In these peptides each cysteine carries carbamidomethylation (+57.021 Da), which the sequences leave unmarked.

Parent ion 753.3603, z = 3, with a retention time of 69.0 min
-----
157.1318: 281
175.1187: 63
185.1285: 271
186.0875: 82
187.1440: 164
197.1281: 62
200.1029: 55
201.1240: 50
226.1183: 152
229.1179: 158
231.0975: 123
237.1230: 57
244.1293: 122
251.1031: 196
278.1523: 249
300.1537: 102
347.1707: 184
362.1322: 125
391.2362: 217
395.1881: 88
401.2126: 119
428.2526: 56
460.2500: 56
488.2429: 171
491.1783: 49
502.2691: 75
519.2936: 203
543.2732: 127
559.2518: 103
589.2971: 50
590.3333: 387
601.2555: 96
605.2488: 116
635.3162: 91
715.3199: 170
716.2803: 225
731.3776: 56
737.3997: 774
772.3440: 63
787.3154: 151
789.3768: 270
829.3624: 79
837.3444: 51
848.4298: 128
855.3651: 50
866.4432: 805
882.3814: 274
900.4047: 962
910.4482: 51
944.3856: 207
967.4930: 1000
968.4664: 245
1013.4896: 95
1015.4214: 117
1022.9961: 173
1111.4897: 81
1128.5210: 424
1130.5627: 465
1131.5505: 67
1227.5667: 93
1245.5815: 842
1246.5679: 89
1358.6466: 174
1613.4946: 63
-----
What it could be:
1) LADKN(+0.98)GDGQIDYTEFAQIMK | 98%
PTMs: deamidation on N5; Theoretical neutral mass: 2257.0573 Da; Intensity explained: 71%; Bond coverage: 16 of 19; Source protein: Calmodulin (SMACR_07478, A0A8S8ZKJ6); Location: 131-150
Peaks accounted for: 278.1523 is y2, 391.2362 is y3, 519.2936 is y4, 590.3333 is y5, 737.3997 is y6, 866.4432 is y7, 967.4930 is y8, 1130.5627 is y9, 1245.5815 is y10, 1358.6466 is y11, 185.1285 is b2, 300.1537 is b3, 428.2526 is b4, 543.2732 is b5, 715.3199 is b7, 772.3440 is b8, 900.4047 is b9, 1013.4896 is b10, 1128.5210 is b11, 502.2691 is y4-NH3, 848.4298 is y7-H2O, 1227.5667 is y10-H2O, 882.3814 is b9-H2O, 1111.4897 is b11-NH3, 157.1318 is a2, 186.0875 is int(GQ), 200.1029 is int(AQ), 201.1240 is int(ID-CO), 229.1179 is int(ID), 231.0975 is int(TE), 244.1293 is int(DK), 347.1707 is int(FAQ)

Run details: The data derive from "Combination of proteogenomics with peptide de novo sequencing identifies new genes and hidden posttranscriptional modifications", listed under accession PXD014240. Sample species: Sordaria macrospora. Recorded for this sample: strain: R19027 (wild type); genotype: wild type; genome: PRJNA391581; material: mycelium; time: 7 days; medium: BMM liquid medium; method: trypsin digestion, pH 8. Proteins were subjected to digestion with trypsin.